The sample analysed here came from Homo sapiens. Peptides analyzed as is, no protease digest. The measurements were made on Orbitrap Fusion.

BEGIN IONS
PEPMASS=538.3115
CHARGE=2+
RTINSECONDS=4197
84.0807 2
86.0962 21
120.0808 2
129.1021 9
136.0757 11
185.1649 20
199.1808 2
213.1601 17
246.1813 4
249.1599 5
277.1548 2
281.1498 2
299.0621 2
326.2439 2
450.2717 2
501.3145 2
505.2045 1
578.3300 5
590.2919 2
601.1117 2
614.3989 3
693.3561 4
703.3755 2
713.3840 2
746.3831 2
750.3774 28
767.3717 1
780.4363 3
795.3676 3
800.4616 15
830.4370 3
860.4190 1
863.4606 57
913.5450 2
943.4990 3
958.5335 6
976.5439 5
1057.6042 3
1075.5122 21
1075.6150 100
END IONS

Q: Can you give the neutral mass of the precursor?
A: Neutral mass: 1074.608 Da; formula: (m/z − 1.00728) × 2.

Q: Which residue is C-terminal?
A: V = valine.

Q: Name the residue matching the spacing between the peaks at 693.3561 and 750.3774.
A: Observed 57.0213, residue mass 57.0215, matched to glycine (G).

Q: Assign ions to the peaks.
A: Imm-K-NH3 at 84.0807 | Imm-L/I at 86.0962 | Imm-F at 120.0808 | a(2) at 185.1649 | b(2) at 213.1601 | y(2) at 246.1813 | b(3) at 326.2439 | y(4) at 450.2717 | y(6) at 578.3300 | y(7) at 693.3561 | y(8) at 750.3774 | b(9) at 830.4370 | y(9) at 863.4606 | b(10) at 958.5335 | y(10) at 976.5439 | precursor at 1075.6150

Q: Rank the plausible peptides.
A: VLIGDGAGFKV, confident, 99%
Probably co-isolated: YLGEIVRNI/2 at m/z 538.81, with b(2) at 277.1548 | y(4) at 501.3145 | y(5) at 614.3989 | y(7) at 800.4616 | y(8) at 913.5450